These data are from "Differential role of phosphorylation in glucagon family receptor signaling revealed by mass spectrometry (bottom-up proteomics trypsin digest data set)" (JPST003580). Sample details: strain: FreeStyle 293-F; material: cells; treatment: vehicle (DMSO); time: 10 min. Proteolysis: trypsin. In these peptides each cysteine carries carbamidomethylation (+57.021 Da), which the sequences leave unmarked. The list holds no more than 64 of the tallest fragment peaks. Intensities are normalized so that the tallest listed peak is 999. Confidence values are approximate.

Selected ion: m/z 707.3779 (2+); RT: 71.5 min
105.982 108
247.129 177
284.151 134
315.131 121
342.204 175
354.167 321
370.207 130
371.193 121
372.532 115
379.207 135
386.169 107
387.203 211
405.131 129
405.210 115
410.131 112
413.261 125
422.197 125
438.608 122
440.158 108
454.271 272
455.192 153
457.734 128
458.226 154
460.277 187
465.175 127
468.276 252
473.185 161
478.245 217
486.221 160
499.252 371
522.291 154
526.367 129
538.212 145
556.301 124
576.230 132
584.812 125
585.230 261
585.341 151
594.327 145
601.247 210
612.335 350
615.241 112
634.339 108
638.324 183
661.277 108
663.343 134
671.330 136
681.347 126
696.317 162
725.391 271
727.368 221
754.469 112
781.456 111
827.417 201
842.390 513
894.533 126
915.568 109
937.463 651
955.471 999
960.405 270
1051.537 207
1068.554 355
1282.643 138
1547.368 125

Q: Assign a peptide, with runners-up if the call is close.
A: LQQELDDLLVDL (confidence 99%)

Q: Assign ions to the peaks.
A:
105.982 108 n/a
247.129 177 y2
284.151 134 n/a
315.131 121 n/a
342.204 175 internal DLL
354.167 321 n/a
370.207 130 b3
371.193 121 internal QEL
372.532 115 n/a
379.207 135 n/a
386.169 107 internal QQE
387.203 211 n/a
405.131 129 n/a
405.210 115 n/a
410.131 112 n/a
413.261 125 n/a
422.197 125 n/a
438.608 122 n/a
440.158 108 n/a
454.271 272 n/a
455.192 153 n/a
457.734 128 n/a
458.226 154 n/a
460.277 187 n/a
465.175 127 n/a
468.276 252 n/a
473.185 161 internal ELDD
478.245 217 n/a
486.221 160 internal QELD
499.252 371 b4
522.291 154 n/a
526.367 129 n/a
538.212 145 n/a
556.301 124 n/a
576.230 132 n/a
584.812 125 n/a
585.230 261 n/a
585.341 151 n/a
594.327 145 b5-H2O
601.247 210 n/a
612.335 350 b5
615.241 112 n/a
634.339 108 n/a
638.324 183 n/a
661.277 108 n/a
663.343 134 n/a
671.330 136 n/a
681.347 126 n/a
696.317 162 n/a
725.391 271 n/a
727.368 221 b6
754.469 112 n/a
781.456 111 n/a
827.417 201 n/a
842.390 513 b7
894.533 126 n/a
915.568 109 n/a
937.463 651 b8-H2O
955.471 999 b8
960.405 270 n/a
1051.537 207 b9-NH3
1068.554 355 b9
1282.643 138 b11
1547.368 125 n/a

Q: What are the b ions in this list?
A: b3, b4, b5, b6, b7, b8, b9 and b11.

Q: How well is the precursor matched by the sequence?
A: Calculated m/z: 707.3772; error: +1.0 ppm.

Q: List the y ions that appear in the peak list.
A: y2.

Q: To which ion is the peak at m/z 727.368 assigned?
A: m/z 727.368 is assigned as b6, that is, the first 6 residues (LQQELD), charge 1+.